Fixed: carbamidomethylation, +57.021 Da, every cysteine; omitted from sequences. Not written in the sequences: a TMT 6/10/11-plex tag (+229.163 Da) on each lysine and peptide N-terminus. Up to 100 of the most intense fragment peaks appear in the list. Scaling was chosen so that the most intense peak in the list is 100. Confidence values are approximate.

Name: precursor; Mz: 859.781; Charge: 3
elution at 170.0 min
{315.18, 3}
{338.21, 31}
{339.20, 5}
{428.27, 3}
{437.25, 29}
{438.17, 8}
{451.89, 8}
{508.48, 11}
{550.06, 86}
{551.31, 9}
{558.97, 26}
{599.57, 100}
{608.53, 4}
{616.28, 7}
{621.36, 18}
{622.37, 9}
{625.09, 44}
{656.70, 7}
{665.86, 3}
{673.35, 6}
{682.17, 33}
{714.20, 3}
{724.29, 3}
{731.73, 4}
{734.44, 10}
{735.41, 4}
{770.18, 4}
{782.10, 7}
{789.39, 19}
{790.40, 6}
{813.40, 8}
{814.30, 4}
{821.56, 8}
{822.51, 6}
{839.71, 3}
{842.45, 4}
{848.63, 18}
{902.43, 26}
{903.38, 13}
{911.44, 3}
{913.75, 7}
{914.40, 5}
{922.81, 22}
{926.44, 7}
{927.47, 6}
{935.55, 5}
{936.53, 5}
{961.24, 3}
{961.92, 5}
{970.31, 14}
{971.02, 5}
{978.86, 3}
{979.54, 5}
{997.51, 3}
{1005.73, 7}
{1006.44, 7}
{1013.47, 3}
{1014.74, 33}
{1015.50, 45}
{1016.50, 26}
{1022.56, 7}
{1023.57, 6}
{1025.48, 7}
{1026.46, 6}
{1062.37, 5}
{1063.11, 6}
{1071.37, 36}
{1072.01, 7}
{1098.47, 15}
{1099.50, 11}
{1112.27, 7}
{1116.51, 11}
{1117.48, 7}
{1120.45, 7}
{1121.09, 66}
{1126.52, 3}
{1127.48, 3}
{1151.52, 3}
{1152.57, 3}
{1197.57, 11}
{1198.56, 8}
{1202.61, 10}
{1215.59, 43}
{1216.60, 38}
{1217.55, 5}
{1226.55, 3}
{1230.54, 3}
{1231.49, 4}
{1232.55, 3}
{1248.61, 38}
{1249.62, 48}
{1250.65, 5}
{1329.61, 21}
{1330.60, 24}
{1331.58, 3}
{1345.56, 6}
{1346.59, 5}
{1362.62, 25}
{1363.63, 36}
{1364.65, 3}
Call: GEDEELLTVNPESNSLALVYR (prob. 99%)
Calculated mass: 2576.3173 Da | Share of listed intensity explained: 52% | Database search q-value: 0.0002 | Observed mass: 2576.321 Da
Assignments: y2 at 338.21, y3 at 437.25, y5 at 621.36, y6 at 734.44, y7 at 821.56, y8 at 935.55, y9 at 1022.56, y10 at 1151.52, y11 at 1248.61, y11^2+ at 625.09, y12 at 1362.62, y12^2+ at 682.17, b5 at 789.39, b6 at 902.43, b7 at 1015.50, b7^2+ at 508.48, b8 at 1116.51, b8^2+ at 558.97, b9 at 1215.59, b10 at 1329.61, b15^2+ at 922.81, b17^2+ at 1014.74, b18^2+ at 1071.37, b20^2+ at 1202.61, b7-H2O at 997.51, b8-H2O at 1098.47, b9-H2O at 1197.57, y3 isotope at 438.17, y5 isotope at 622.37, y6 isotope at 735.41, b5 isotope at 790.40, b6 isotope at 903.38, b7 isotope at 1016.50, b8-H2O isotope at 1099.50, b8 isotope at 1117.48, b9-H2O isotope at 1198.56, b9 isotope at 1216.60

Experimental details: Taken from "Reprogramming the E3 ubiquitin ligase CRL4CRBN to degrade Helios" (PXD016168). The sample is from Homo sapiens. Sample conditions: run type: fraction series; strain: Jurkat; material: cells; health: T-cell acute lymphoblastic leukemia cell line; time: 4 hours; tmt channels: vehicle (DMSO) x3, ALV1 1 µM, ALV2 1 µM; fraction: 1. Cleavage enzyme: trypsin. Acquired on Orbitrap Fusion Lumos with CID. Fragment m/z values are accurate only to about 0.5.